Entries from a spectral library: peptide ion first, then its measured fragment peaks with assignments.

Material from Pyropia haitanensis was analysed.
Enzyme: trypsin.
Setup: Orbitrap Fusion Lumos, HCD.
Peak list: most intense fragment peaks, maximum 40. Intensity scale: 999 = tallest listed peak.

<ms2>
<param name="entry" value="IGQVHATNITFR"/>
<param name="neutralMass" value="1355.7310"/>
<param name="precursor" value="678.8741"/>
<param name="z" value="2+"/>
<peak_mz>120.081 171.114 171.149 175.120 178.228 199.143 199.180 237.134 244.164 299.172 370.239 398.221 471.757 480.259 490.268 507.295 529.792 535.298 542.298 585.316 585.795 606.338 622.331 622.835 650.354 656.340 670.373 670.849 702.365 726.395 751.411 752.398 822.446 855.436 874.433 959.509 1002.515 1058.581 1059.544 1158.601</peak_mz>
<int>77 71 175 118 277 180 80 110 68 436 98 126 83 450 70 125 93 156 151 98 78 85 171 178 96 80 99 133 79 129 371 196 850 75 93 999 161 232 304 128</int>
<label>"immonium F" "b2" "" "y1" "" "" "" "int. VH" "" "b3" "" "" "" "y8++" "" "" "y9++" "b5" "" "y10-NH3++" "" "b6" "y11++" "y11++ iso1" "" "" "" "" "" "" "y6" "" "y7" "" "" "y8" "" "y9" "" ""</label>
</ms2>
Confidence: very strong, 99%